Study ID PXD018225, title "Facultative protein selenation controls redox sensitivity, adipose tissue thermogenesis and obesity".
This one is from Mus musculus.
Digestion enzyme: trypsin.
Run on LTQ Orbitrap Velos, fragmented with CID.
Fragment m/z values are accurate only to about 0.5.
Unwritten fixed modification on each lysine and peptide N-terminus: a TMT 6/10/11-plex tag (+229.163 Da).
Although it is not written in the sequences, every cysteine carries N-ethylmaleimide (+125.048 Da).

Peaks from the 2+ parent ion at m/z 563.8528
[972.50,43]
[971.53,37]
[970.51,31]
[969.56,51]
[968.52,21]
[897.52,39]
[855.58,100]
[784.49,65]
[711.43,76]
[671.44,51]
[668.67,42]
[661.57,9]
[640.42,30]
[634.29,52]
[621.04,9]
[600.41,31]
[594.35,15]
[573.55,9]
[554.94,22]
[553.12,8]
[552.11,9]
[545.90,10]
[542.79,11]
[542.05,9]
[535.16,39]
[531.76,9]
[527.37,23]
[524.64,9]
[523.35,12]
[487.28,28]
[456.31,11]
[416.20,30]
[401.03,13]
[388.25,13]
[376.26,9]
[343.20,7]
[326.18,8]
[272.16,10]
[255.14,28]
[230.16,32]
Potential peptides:
#1 WALALAPR (almost certain)
Mods: only the fixed ones
Precursor error: +4.3 ppm
Explained intensity: 50%
Protein match: Metal transporter CNNM3 (Cnnm3, Q32NY4)
Location: 253-260
Taxon: Mus musculus
Measured neutral mass: 1125.691 Da
Residues whose order the peaks leave open: P7-R8
Fragment matches:
[972.50,43] <unassigned>
[971.53,37] <unassigned>
[970.51,31] <unassigned>
[969.56,51] <unassigned>
[968.52,21] <unassigned>
[897.52,39] <unassigned>
[855.58,100] <b6>
[784.49,65] <b5>
[711.43,76] <y7>
[671.44,51] <b4>
[668.67,42] <unassigned>
[661.57,9] <unassigned>
[640.42,30] <y6>
[634.29,52] <unassigned>
[621.04,9] <unassigned>
[600.41,31] <b3>
[594.35,15] <unassigned>
[573.55,9] <unassigned>
[554.94,22] <p-H2O(2+)>
[553.12,8] <unassigned>
[552.11,9] <unassigned>
[545.90,10] <unassigned>
[542.79,11] <unassigned>
[542.05,9] <unassigned>
[535.16,39] <unassigned>
[531.76,9] <unassigned>
[527.37,23] <y5>
[524.64,9] <unassigned>
[523.35,12] <unassigned>
[487.28,28] <b2>
[456.31,11] <y4>
[416.20,30] <b1>
[401.03,13] <unassigned>
[388.25,13] <a1>
[376.26,9] <unassigned>
[343.20,7] <y3>
[326.18,8] <y3-NH3>
[272.16,10] <y2>
[255.14,28] <y2-NH3>
[230.16,32] <unassigned>